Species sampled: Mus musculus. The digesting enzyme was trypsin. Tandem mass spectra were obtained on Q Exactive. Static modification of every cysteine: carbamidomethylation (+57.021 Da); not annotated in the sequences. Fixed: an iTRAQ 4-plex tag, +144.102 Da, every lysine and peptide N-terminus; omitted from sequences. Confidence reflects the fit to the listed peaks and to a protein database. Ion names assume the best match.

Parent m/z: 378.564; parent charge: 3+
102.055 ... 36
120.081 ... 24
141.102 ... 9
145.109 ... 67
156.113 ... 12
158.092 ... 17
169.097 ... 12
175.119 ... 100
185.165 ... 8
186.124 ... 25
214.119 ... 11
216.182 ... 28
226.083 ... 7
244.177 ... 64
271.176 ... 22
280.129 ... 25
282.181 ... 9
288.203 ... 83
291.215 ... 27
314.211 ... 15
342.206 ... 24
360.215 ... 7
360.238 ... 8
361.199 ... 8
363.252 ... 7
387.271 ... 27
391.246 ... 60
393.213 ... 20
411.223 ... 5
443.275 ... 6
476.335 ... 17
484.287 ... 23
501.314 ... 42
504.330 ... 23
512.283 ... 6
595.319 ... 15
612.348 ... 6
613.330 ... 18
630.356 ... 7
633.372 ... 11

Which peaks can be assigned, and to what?
175.12 y1 +R
288.20 y2 +I
387.27 y3 +V
501.31 y4 +N
630.36 y5 +E
244.18 b1 +V
391.25 b2 +F
504.33 b3 +L
633.37 b4 +E
158.09 y1-NH3
271.18 y2-NH3
484.29 y4-NH3
612.35 y5-H2O
613.33 y5-NH3
216.18 a1
363.25 a2
476.34 a3
186.12 internal NV-CO
214.12 internal NV
102.06 Imm-E
120.08 Imm-F
145.11 whole tag

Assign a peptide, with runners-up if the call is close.
1. VFLENVIR 99%